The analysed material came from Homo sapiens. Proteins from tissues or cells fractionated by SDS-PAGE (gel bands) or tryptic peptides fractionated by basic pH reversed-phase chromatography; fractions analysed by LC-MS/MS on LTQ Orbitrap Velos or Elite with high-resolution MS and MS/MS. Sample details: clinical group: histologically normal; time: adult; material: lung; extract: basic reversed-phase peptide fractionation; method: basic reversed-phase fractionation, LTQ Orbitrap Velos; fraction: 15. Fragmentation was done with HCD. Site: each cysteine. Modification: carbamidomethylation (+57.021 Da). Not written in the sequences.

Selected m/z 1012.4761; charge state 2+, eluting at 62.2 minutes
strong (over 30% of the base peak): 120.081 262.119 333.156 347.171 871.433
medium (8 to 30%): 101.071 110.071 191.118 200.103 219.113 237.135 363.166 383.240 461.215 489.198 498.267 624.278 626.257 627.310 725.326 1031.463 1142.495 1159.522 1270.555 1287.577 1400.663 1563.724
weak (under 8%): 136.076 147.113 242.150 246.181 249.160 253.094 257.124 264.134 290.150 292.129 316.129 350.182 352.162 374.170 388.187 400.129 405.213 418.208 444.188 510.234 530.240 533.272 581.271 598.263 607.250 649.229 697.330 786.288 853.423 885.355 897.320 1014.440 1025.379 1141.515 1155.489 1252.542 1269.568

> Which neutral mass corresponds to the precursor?
Evaluating 2 × (m/z − 1.00728) gives 2022.938 Da.

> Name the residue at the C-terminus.
Lysine, K.

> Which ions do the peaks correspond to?
101.071 imm. Q
110.071 imm. H
120.081 imm. F
136.076 imm. Y
147.113 y1+
191.118 FA-CO internal
200.103 AQ internal
219.113 FA internal
237.135 HV internal
242.150 LQ internal
246.181 y2+
253.094 DH internal
257.124 QQ internal
262.119 b2+
264.134 QY-CO internal
292.129 QY internal
333.156 b3+
347.171 FAQ internal
352.162 DHV internal
363.166 AQY internal
374.170 PFE internal
383.240 y3+
405.213 QYL internal
444.188 b4-NH3+
461.215 b4+
489.198 PFED internal
498.267 y4+
510.234 FAQY internal
530.240 LQQC internal
533.272 QYLQ internal
607.250 b5-NH3+
624.278 b5+
626.257 PFEDH internal
627.310 y5+
725.326 PFEDHV internal
853.423 y7-H2O+
871.433 y7+
1014.440 y8-NH3+
1031.463 y8+
1141.515 y9-H2O+
1142.495 y9-NH3+
1159.522 y9+
1269.568 y10-H2O+
1270.555 y10-NH3+
1287.577 y10+
1400.663 y11+
1563.724 y12+

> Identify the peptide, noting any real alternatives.
(+43.01)-AFAQYLQQCPFEDHVK
Estimated confidence: 99%